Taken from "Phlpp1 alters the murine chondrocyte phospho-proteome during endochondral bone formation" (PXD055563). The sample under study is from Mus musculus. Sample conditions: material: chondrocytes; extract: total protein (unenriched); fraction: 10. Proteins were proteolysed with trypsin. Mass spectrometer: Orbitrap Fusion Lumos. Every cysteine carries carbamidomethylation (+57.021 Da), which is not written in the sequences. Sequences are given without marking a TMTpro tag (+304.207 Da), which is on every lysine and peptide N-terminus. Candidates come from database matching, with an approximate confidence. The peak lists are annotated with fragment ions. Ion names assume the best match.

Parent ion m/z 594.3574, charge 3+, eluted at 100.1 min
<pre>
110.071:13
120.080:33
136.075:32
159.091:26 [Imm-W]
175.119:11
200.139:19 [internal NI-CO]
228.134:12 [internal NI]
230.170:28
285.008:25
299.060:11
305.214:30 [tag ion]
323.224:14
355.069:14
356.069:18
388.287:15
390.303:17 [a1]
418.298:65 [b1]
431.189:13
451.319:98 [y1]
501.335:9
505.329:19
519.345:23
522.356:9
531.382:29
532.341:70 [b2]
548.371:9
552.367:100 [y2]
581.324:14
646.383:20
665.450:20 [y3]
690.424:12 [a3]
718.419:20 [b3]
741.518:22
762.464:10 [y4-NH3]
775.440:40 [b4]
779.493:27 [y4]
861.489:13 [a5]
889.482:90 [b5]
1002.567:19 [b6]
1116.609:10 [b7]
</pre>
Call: INWGNINITK - high, 99%
PTMs: only the fixed ones | Calculated monoisotopic mass: 1780.0492 Da | Bond coverage: 9 of 9 | Protein's organism: Mus musculus | Neutral mass: 1780.050 Da | Peptide ends: one end was not made by the enzyme